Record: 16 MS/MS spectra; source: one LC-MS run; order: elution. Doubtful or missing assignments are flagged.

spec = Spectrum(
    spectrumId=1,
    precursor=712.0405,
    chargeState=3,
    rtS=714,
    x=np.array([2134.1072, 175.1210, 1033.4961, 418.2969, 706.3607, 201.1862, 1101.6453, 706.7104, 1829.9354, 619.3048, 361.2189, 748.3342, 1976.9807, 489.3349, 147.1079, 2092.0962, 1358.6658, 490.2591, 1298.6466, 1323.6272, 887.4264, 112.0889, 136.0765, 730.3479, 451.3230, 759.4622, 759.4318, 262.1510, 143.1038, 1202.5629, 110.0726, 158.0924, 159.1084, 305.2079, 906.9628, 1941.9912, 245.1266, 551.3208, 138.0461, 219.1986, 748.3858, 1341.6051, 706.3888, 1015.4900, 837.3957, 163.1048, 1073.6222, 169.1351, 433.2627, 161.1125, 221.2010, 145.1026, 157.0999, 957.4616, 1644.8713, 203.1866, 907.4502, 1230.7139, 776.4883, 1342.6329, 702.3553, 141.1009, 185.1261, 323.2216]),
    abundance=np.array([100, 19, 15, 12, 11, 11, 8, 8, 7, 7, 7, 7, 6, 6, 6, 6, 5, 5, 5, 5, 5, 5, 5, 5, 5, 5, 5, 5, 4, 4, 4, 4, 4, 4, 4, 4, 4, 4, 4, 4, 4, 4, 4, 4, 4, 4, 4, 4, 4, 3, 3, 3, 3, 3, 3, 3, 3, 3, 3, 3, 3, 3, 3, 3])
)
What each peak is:
175.1210	y(1) +R
262.1510	y(2) +S
361.2189	y(3) +V
490.2591	y(4) +E
619.3048	y(5) +E
748.3342	y(6) +E
1033.4961	y(8) +ER
1358.6658	y(11) +PVE
418.2969	b(1) +(itraq8)-L
489.3349	b(2) +A
776.4883	b(4) +MR
1101.6453	b(7) +PVE
551.3208	b(7)++
1644.8713	b(11)
158.0924	y(1)-NH3
245.1266	y(2)-NH3
730.3479	y(6)-H2O
887.4264	y(7)-NH3
1015.4900	y(8)-H2O
1341.6051	y(11)-NH3
759.4622	b(4)-NH3
1941.9912	b(14)-H2O
706.3607	p-NH3+++
Peptide: (itraq8)-LAMRPVEEREEEVSR, probability 0.99
Precursor mass error: -7.4 ppm
Matched intensity: 36%

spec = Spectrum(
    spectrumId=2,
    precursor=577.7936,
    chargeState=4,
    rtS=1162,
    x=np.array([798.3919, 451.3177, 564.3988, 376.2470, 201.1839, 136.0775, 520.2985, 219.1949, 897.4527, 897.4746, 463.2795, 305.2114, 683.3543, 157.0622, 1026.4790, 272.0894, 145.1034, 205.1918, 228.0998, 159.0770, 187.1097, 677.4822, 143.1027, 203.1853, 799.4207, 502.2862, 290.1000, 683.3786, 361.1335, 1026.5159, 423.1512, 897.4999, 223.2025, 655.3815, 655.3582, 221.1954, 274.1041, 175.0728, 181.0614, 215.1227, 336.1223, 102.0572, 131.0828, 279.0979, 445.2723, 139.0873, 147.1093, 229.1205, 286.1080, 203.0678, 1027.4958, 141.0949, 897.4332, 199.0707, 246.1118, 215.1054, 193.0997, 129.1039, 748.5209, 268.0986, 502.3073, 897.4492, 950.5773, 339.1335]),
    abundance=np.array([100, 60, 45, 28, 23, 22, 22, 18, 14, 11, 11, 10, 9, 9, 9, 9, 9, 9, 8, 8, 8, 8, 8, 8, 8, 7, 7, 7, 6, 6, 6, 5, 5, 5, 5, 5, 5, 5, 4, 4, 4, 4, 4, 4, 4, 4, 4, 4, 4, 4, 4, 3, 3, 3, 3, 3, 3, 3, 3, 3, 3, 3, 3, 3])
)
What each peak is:
451.3177	y(1) +K(itraq8)
564.3988	y(2) +L
677.4822	y(3) +I
748.5209	y(4) +A
950.5773	y(6) +SD
376.2470	b(1) +(itraq8)-A
463.2795	b(2) +S
520.2985	b(3) +G
683.3543	b(4) +Y
798.3919	b(5) +D
897.4527	b(6) +V
1026.5159	b(7) +E
445.2723	b(2)-H2O
502.2862	b(3)-H2O
159.0770	int(SA)
274.1041	int(SDA)
279.0979	int(YD)
361.1335	int(ASSD)
423.1512	int(SGYD)
136.0775	Y immonium
305.2114	intact tag
Peptide: (itraq8)-ASGYDVESSASSDAILK(itraq8), probability 0.99
Precursor mass error: -26.1 ppm
Matched intensity: 60%

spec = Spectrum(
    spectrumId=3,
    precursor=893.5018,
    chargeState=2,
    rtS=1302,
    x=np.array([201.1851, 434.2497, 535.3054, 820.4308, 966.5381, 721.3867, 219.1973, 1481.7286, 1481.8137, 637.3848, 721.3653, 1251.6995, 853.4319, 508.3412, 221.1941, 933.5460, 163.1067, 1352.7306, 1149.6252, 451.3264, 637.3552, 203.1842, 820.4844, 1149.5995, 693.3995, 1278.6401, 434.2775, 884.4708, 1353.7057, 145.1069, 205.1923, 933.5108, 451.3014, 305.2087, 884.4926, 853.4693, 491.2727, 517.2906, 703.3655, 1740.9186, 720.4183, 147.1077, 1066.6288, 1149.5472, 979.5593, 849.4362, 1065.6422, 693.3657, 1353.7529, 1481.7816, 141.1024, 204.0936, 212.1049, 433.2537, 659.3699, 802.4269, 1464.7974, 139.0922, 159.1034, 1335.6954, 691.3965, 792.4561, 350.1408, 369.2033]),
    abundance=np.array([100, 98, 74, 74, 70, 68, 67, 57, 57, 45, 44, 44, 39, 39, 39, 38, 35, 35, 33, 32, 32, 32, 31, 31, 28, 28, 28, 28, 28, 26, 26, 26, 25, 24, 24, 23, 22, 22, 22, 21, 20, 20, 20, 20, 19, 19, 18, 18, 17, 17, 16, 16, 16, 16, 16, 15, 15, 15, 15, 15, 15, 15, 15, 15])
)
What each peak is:
451.3264	y(1) +K(itraq8)
508.3412	y(2) +G
637.3848	y(3) +E
853.4693	y(5) +TD
966.5381	y(6) +L
1251.6995	y(8) +WV
1352.7306	y(9) +T
434.2497	b(1) +(itraq8)-E
535.3054	b(2) +T
721.3867	b(3) +W
933.5460	b(5) +VL
1149.5995	b(7) +TD
1278.6401	b(8) +E
1335.6954	b(9) +G
517.2906	b(2)-H2O
703.3655	b(3)-H2O
802.4269	b(4)-H2O
693.3995	a(3)
884.4926	p-H2O++
Peptide: (itraq8)-ETWVLTDEGK(itraq8), probability 0.99
Precursor mass error: +6.7 ppm
Matched intensity: 37%

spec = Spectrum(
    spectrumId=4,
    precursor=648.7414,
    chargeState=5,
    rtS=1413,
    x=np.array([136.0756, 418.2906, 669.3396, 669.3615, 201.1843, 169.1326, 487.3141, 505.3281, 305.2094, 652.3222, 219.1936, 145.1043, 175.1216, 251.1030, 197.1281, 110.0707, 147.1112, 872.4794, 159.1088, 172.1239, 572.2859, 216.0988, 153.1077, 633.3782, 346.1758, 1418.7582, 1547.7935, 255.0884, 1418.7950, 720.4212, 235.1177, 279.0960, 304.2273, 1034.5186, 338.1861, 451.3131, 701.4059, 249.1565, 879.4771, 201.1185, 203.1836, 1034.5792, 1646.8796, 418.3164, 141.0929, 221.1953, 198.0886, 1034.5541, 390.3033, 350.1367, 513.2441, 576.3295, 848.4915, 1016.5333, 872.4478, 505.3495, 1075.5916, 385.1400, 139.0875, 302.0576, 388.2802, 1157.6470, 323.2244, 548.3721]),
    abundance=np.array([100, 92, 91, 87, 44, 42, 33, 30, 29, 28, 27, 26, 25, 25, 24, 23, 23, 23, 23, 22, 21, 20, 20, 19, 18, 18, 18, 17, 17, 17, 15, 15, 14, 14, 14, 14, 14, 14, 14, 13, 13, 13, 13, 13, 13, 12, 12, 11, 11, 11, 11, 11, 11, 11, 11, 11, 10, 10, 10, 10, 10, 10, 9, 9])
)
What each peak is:
175.1216	y(1) +R
338.1861	y(2) +Y
572.2859	y(4) +PH
669.3396	y(5) +P
1418.7950	y(9)
1646.8796	y(11) +VE
872.4794	y(12)++ +P
418.2906	b(1) +(itraq8)-L
505.3281	b(2) +S
633.3782	b(3) +Q
720.4212	b(4) +S
848.4915	b(5) +Q
1034.5541	b(7) +AD
652.3222	y(5)-NH3
487.3141	b(2)-H2O
1016.5333	b(7)-H2O
390.3033	a(1)
169.1326	int(VP-CO)
197.1281	int(VP)
198.0886	int(SQ-H2O)
216.0988	int(SQ)
235.1177	int(PH)
251.1030	int(DY-CO)
279.0960	int(DY)
350.1367	int(ADY)
110.0707	H immonium
136.0756	Y immonium
Peptide: (itraq8)-LSQSQADYISVPVEGPYK(itraq8)PPHYR, probability 0.99
Precursor mass error: -16.3 ppm
Matched intensity: 54%

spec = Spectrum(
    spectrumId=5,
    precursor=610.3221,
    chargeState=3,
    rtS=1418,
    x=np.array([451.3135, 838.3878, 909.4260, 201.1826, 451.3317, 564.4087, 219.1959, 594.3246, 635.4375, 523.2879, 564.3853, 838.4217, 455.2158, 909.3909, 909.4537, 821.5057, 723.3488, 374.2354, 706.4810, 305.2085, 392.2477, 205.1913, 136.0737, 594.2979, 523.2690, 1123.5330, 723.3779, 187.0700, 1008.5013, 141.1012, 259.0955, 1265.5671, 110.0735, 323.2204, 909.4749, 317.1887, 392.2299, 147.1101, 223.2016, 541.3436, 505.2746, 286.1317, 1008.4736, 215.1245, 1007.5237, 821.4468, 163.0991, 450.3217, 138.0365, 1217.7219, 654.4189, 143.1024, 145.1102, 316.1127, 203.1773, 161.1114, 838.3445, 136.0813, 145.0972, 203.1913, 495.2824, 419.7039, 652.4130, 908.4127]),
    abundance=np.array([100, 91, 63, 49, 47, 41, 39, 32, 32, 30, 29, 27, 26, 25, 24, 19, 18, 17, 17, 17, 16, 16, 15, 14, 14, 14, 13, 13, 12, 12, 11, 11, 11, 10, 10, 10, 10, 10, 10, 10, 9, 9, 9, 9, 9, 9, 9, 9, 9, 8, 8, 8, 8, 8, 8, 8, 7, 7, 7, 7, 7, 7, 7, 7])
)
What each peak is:
451.3135	y(1) +K(itraq8)
564.4087	y(2) +I
635.4375	y(3) +A
706.4810	y(4) +A
821.5057	y(5) +D
392.2477	b(1) +(itraq8)-S
523.2879	b(2) +M
594.3246	b(3) +A
723.3779	b(4) +E
838.3878	b(5) +D
909.4260	b(6) +A
1008.5013	b(7) +V
1123.5330	b(8) +D
505.2746	b(2)-H2O
495.2824	a(2)
187.0700	int(DA)
316.1127	int(AED)
Peptide: (itraq8)-SMAEDAVDAAIK(itraq8), probability 0.99
Precursor mass error: -22.8 ppm
Matched intensity: 44%

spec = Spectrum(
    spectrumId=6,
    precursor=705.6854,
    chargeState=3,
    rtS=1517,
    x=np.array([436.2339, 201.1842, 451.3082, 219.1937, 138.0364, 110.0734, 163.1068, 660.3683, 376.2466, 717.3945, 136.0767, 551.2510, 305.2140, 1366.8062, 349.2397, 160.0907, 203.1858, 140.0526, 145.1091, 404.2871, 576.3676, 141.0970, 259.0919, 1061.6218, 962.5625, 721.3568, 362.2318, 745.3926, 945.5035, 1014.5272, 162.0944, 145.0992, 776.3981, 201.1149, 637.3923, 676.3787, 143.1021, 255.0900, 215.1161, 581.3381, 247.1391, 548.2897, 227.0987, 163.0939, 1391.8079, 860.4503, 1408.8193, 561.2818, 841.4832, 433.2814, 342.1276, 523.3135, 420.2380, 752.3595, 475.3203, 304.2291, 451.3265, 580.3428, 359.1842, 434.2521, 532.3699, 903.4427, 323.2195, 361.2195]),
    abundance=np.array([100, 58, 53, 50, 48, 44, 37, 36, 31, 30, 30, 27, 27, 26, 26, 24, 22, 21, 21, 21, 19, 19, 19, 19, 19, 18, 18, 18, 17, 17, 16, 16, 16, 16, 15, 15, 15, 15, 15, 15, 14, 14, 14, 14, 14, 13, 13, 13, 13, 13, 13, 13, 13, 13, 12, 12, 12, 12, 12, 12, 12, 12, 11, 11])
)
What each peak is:
361.2195	y(3) +SVR
660.3683	y(6) +VAE
860.4503	y(8) +EA
548.2897	b(2) +(itraq8)-NE
776.3981	b(4) +LD
903.4427	b(6)-NH3
305.2140	intact tag
Peptide: (itraq8)-NELDGSFTSEAVAESVR, probability 0.90
Precursor mass error: -4.3 ppm
Matched intensity: 9%

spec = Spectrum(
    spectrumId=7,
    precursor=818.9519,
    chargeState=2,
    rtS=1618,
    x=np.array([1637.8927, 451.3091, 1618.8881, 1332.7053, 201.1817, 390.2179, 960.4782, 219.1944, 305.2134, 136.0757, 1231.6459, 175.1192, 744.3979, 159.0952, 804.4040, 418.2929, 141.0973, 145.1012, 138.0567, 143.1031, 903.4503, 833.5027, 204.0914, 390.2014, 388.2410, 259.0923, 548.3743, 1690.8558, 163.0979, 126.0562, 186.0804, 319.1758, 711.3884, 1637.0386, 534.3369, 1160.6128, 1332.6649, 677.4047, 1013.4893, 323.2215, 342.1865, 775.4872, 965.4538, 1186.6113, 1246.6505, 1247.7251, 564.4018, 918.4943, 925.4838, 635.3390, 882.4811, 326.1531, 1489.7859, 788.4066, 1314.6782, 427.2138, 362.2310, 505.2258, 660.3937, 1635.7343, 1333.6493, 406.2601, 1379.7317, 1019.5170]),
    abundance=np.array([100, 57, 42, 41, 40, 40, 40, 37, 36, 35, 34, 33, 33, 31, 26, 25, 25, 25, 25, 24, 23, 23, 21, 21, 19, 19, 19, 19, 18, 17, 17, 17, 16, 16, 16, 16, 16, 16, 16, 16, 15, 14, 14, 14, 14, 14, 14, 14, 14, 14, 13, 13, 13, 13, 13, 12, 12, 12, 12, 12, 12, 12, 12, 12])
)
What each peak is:
175.1192	y(1) +R
319.1758	y(3) +GS
804.4040	y(7)
903.4503	y(8) +V
960.4782	y(9) +G
1160.6128	y(11) +TV
1231.6459	y(12) +A
406.2601	b(1) +(itraq8)-T
677.4047	b(4) +ATV
833.5027	b(6) +GV
305.2134	intact tag
Peptide: (itraq8)-TATVGVWIDAGSR, probability 0.99
Precursor mass error: +0.3 ppm
Matched intensity: 19%

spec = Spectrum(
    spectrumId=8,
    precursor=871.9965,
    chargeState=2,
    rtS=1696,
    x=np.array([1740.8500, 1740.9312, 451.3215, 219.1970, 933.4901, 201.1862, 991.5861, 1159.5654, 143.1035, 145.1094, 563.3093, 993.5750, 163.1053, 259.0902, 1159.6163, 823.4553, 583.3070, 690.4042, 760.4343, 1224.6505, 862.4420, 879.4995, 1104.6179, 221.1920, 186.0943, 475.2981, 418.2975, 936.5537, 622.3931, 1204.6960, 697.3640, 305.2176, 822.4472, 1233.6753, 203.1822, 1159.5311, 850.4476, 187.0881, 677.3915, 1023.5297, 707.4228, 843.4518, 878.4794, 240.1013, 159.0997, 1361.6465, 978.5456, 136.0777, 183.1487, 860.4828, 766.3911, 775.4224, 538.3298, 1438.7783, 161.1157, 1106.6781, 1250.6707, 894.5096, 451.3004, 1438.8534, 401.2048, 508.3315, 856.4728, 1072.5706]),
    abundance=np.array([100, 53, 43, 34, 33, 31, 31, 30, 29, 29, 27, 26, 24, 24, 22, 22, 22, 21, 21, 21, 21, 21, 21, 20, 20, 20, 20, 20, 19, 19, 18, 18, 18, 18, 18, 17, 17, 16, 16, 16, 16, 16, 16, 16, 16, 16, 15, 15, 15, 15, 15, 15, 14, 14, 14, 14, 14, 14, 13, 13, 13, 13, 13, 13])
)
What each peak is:
894.5096	y(5)
993.5750	y(6) +V
978.5456	b(7)
1104.6179	y(8)-NH3
Peptide: (itraq8)-GLFGAVELNSK(itraq8), probability 0.90
Precursor mass error: -23.1 ppm
Matched intensity: 6%

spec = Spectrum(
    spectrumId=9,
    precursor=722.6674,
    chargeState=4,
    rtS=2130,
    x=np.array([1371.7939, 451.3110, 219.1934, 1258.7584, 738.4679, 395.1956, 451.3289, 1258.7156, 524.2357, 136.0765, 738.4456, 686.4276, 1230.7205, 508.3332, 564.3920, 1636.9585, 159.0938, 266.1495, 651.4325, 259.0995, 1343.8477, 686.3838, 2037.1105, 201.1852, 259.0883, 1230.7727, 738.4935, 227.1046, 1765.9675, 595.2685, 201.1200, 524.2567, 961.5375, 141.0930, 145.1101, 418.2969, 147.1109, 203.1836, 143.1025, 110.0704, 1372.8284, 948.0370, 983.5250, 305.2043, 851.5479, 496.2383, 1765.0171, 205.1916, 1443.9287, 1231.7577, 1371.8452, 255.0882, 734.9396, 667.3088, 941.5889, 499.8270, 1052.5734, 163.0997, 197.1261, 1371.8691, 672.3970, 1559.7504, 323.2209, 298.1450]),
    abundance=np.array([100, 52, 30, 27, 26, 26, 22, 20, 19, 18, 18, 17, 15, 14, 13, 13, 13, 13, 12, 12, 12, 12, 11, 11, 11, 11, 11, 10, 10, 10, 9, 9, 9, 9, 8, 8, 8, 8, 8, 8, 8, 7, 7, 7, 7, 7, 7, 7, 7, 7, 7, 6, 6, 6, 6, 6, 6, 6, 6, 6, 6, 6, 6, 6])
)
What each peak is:
451.3110	y(1) +K(itraq8)
564.3920	y(2) +L
651.4325	y(3) +S
738.4679	y(4) +S
851.5479	y(5) +I
941.5889	b(3) +(itraq8)-K(itraq8)GF
1258.7584	b(6) +GPY
1371.8452	b(7) +L
686.4276	b(7)++
734.9396	b(8)++ +P
1636.9585	b(10) +PA
948.0370	b(12)++ +EE
2037.1105	b(14) +AA
266.1495	int(PPA)
524.2357	int(PPAEE)
595.2685	int(PPAEEA)
136.0765	Y immonium
Peptide: (itraq8)-K(itraq8)GFGPYLPPAEEAAISSLK(itraq8), probability 0.99
Precursor mass error: -7.5 ppm
Matched intensity: 32%

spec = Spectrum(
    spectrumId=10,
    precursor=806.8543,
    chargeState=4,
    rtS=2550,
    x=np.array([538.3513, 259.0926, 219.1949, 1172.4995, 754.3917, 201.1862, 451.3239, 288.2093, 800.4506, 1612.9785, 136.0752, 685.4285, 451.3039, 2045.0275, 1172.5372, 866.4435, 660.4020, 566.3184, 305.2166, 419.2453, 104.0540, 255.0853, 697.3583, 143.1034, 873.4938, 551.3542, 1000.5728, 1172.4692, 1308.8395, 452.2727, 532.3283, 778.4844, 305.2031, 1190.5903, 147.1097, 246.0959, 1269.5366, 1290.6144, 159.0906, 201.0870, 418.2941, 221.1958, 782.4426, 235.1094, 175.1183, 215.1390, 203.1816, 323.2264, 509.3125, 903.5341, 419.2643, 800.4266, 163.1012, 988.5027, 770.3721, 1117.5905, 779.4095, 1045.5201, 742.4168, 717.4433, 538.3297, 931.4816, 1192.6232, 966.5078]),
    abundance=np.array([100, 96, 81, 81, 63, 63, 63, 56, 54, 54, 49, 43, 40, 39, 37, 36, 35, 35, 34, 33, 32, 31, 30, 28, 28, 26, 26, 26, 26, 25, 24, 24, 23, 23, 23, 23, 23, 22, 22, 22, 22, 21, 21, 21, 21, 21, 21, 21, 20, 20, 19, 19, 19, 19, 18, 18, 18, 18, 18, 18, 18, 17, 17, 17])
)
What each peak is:
451.3239	y(1) +K(itraq8)
538.3513	y(2) +S
685.4285	y(3) +F
800.4506	y(4) +D
931.4816	y(5) +M
988.5027	y(6) +G
1045.5201	y(7) +G
1290.6144	y(10) +GGM
452.2727	b(1) +(itraq8)-F
509.3125	b(2) +G
566.3184	b(3) +G
697.3583	b(4) +M
754.3917	b(5) +G
1172.4995	b(9)
1269.5366	b(10) +P
782.4426	y(4)-H2O
538.3297	a(3)
104.0540	M immonium
Peptide: (itraq8)-FGGMGMGDDPMGAM(ox)GAMGGMGGMDFSK(itraq8), probability 0.35; else (itraq8)-FGGMGMGDDPMGAMGAM(ox)GGMGGMDFSK(itraq8), probability 0.30; else (itraq8)-FGGMGMGDDPM(ox)GAMGAMGGMGGMDFSK(itraq8), probability 0.30
The peaks do not settle the modification site.

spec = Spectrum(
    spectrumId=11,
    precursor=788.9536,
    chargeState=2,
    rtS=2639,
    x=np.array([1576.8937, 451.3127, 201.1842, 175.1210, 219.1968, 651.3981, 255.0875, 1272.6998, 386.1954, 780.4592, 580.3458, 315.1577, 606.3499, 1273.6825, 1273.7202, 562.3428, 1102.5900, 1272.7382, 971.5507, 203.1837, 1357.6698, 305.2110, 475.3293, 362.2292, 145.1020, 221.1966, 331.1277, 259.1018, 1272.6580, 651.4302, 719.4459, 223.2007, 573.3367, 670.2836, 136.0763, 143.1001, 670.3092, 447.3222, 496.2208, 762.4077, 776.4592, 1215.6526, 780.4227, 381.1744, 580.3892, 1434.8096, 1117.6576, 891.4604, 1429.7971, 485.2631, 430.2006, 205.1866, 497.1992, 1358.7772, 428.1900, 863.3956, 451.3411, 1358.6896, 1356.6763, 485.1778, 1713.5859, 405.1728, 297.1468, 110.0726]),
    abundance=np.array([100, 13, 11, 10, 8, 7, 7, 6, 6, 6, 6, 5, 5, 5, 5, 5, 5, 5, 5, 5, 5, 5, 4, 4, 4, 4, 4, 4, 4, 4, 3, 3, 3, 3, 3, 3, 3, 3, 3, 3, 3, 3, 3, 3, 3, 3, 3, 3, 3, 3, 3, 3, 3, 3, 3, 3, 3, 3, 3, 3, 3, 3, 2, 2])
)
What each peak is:
175.1210	y(1) +R
573.3367	y(5)
971.5507	y(9)
1102.5900	y(10) +M
1215.6526	y(11) +L
362.2292	b(1) +(itraq8)-G
606.3499	b(3) +LM
719.4459	b(4) +L
776.4592	b(5) +G
1117.6576	b(8) +VEL
447.3222	a(2)
1576.8937	p
305.2110	intact tag
Peptide: (itraq8)-GLMLGVELVADR, probability 0.90
Precursor mass error: -2.2 ppm
Matched intensity: 42%

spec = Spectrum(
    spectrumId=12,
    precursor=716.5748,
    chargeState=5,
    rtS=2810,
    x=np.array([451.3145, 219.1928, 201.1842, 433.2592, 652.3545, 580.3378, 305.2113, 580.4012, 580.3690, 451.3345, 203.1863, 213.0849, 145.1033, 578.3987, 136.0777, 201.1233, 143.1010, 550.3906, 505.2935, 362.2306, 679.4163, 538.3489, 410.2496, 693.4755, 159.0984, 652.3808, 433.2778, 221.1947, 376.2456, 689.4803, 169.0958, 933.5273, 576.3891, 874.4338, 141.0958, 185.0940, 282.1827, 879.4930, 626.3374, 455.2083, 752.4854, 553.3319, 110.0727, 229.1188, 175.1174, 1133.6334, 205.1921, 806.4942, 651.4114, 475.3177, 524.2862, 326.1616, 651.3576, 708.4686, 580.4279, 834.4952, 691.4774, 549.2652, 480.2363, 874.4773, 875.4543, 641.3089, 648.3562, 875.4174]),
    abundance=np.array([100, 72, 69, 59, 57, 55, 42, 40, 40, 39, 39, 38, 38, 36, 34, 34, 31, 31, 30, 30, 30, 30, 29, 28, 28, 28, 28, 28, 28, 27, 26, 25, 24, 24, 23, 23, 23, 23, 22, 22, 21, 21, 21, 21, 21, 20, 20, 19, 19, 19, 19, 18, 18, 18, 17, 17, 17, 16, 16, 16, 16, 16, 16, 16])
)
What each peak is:
580.3690	y(2) +EK(itraq8)
433.2778	b(1) +(itraq8)-Q
580.3378	b(2) +F
679.4163	b(3) +V
1133.6334	b(7)
806.4942	y(4)-H2O
874.4773	b(5)-NH3
651.4114	a(3)
110.0727	H immonium
Peptide: (itraq8)-QFVPDLEITFIPEGSHFVHEQFPEK(itraq8), probability 0.90
Precursor mass error: -9.2 ppm
Matched intensity: 13%

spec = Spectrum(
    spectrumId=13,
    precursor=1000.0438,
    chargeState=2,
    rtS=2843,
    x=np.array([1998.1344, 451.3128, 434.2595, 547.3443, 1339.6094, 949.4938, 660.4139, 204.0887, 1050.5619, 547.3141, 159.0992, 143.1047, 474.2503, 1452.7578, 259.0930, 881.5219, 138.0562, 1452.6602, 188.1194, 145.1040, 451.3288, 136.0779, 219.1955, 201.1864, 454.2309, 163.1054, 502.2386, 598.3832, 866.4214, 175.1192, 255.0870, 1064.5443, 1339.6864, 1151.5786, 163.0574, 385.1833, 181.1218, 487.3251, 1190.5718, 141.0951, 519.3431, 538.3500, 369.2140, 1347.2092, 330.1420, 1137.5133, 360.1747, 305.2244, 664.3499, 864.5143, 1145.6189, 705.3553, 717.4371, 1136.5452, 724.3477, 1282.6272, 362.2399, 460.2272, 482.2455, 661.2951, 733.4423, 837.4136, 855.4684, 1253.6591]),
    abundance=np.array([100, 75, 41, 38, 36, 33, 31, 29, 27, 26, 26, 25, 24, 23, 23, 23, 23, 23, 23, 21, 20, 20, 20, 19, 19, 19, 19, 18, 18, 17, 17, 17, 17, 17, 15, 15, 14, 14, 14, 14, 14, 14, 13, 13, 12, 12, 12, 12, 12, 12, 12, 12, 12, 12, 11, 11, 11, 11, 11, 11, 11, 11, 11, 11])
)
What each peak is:
175.1192	y(1) +R
949.4938	y(8)
1064.5443	y(9) +D
1151.5786	y(10) +S
1282.6272	y(11) +M
1339.6094	y(12) +G
434.2595	b(1) +(itraq8)-E
547.3443	b(2) +L
660.4139	b(3) +L
717.4371	b(4) +G
1050.5619	b(7) +MSD
519.3431	a(2)
Peptide: (itraq8)-ELLGMSDSQLFDIAR, probability 0.99
Precursor mass error: +16.6 ppm
Matched intensity: 23%

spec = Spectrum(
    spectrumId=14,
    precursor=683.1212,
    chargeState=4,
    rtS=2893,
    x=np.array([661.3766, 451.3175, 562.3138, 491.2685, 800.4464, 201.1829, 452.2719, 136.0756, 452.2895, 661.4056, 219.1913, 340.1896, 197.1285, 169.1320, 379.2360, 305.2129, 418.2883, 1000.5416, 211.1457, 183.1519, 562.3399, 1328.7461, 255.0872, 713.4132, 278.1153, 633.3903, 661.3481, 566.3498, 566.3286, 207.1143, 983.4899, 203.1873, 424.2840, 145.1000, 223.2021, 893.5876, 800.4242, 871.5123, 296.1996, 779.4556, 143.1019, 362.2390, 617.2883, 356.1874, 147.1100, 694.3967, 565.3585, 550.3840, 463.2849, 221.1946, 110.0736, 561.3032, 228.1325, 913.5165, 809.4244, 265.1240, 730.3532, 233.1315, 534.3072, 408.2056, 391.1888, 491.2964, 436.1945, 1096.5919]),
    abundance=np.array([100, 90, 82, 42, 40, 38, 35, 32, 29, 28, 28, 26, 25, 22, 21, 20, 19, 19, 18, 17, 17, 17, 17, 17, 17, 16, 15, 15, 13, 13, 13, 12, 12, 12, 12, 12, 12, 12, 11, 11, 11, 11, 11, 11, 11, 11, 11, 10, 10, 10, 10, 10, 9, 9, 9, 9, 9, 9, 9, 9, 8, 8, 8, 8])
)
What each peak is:
451.3175	y(1) +K(itraq8)
566.3498	y(2) +D
713.4132	y(3) +F
800.4464	y(4) +S
913.5165	y(5) +I
362.2390	b(1) +(itraq8)-G
491.2685	b(2) +E
562.3138	b(3) +A
661.3766	b(4) +V
871.5123	b(6) +PL
463.2849	a(2)
633.3903	a(4)
617.2883	int(PLEYN)
136.0756	Y immonium
305.2129	intact tag
Peptide: (itraq8)-GEAVPLEYNLAGLNAISFDK(itraq8), probability 0.99
Precursor mass error: -12.4 ppm
Matched intensity: 41%

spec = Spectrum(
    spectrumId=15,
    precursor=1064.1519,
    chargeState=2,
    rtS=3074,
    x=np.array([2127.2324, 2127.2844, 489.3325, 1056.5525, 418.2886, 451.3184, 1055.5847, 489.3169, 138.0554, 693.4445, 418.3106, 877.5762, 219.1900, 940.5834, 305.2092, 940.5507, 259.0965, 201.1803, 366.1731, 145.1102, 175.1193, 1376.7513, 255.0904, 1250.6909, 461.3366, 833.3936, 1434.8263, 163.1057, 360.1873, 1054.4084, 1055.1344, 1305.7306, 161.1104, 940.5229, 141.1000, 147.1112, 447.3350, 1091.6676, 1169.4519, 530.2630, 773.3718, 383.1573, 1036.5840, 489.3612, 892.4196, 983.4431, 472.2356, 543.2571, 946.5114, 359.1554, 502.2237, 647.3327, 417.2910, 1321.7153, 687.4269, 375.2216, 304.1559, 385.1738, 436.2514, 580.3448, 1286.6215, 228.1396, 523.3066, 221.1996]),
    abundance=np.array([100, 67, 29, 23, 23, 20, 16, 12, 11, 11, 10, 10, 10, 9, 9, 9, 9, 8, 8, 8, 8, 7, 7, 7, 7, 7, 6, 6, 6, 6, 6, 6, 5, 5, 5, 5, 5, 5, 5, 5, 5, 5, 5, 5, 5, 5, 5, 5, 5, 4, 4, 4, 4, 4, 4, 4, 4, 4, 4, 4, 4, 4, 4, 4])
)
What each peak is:
451.3184	y(1) +K(itraq8)
693.4445	y(3) +LE
877.5762	y(5) +AI
1091.6676	y(7) +VD
418.2886	b(1) +(itraq8)-L
489.3325	b(2) +A
687.4269	b(4) +PT
1036.5840	b(7) +YSV
1250.6909	b(9) +VD
1321.7153	b(10) +A
1434.8263	b(11) +I
461.3366	a(2)
1055.1344	p-H2O++
Peptide: (itraq8)-LAPTYSVVDAILEK(itraq8), probability 0.99
Precursor mass error: +20.9 ppm
Matched intensity: 22%

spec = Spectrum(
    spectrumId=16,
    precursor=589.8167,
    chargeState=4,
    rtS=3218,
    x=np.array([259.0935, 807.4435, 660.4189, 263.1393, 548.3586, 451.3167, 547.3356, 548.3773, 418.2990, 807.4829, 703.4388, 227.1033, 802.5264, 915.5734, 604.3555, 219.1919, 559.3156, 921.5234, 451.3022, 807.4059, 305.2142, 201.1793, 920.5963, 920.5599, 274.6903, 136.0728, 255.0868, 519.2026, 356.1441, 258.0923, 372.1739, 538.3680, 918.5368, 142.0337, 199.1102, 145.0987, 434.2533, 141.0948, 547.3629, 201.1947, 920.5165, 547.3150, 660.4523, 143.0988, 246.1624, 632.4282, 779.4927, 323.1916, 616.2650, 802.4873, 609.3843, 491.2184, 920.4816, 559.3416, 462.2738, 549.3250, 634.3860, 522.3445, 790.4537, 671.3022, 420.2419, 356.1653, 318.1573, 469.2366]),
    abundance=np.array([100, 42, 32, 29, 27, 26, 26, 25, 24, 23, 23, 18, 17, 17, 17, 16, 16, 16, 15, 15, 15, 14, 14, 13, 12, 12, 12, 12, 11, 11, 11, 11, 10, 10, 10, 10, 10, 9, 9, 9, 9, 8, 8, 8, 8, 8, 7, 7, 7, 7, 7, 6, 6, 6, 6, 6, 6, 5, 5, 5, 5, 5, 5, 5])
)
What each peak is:
451.3167	y(1) +K(itraq8)
548.3773	y(2) +P
274.6903	y(2)++
918.5368	y(6)
418.2990	b(1) +(itraq8)-L
547.3356	b(2) +E
660.4189	b(3) +L
807.4829	b(4) +F
920.5599	b(5) +L
632.4282	a(3)
779.4927	a(4)
356.1441	int(PEE)
136.0728	Y immonium
305.2142	intact tag
Peptide: (itraq8)-LELFLPEEYPMAAPK(itraq8), probability 0.99
Precursor mass error: -26.8 ppm
Matched intensity: 27%

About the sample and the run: The sample was sourced from Arachis hypogaea. The proteins had been digested by trypsin. Spectra from TripleTOF 5600.